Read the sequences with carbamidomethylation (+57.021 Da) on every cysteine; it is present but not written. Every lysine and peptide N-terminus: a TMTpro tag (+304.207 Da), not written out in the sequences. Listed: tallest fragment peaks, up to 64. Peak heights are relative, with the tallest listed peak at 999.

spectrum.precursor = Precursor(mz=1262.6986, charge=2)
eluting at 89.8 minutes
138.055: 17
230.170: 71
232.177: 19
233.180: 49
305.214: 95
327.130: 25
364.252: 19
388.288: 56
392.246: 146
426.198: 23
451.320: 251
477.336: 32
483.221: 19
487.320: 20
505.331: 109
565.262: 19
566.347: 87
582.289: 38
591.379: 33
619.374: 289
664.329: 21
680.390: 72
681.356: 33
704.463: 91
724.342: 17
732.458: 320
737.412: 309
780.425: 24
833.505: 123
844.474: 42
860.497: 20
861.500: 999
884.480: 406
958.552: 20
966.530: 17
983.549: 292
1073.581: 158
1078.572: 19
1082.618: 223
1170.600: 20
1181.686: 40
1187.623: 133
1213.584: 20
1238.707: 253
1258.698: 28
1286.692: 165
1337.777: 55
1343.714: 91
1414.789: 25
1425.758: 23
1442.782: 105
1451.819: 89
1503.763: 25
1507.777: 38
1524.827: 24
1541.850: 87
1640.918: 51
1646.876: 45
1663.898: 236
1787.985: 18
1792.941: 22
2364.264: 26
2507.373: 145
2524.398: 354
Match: SLNLEPDNVGVVVFGNDK
Est. probability: 99%
Lower-ranked matches: none in contention
Formula: C100[13C]14H184N24[15N]4O35
Calculated mass: 2523.3830 Da
Precursor error: -0.1 ppm
Explained intensity: 91%
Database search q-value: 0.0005
Measured neutral mass: 2523.383 Da
Residues whose order the peaks leave open: none
Assigned peaks: intact tag at 305.21, int(PDN) at 327.13, a1 at 364.25, b1 at 392.25, int(PDNV) at 426.20, y1 at 451.32, a2 at 477.34, int(PDNVG) at 483.22, b2-H2O at 487.32, b2 at 505.33, y2 at 566.35, int(PDNVGV) at 582.29, a3 at 591.38, b3 at 619.37, y3 at 680.39, a4 at 704.46, b4 at 732.46, y4 at 737.41, a5 at 833.51, b5-NH3 at 844.47, b5 at 861.50, y5 at 884.48, b6 at 958.55, y6-NH3 at 966.53, y6 at 983.55, b7 at 1073.58, y7 at 1082.62, b8-NH3 at 1170.60, y8 at 1181.69, b8 at 1187.62, y9 at 1238.71, a9 at 1258.70, b9 at 1286.69, y10 at 1337.78, b10 at 1343.71, a11 at 1414.79, b11-NH3 at 1425.76, b11 at 1442.78, y11 at 1451.82, b12-NH3 at 1524.83, b12 at 1541.85, b13 at 1640.92, y13-NH3 at 1646.88, y13 at 1663.90, b14 at 1787.99, y14 at 1792.94, prec at 2524.40

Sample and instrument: Organism(s): Rattus norvegicus. Conditions of this sample: material: hippocampus; time: aged (70 weeks old at start); tmt mix: ethanol gavage and water gavage rats; fraction: 3. Protease for the digest: trypsin. Acquisition was done on Q Exactive HF.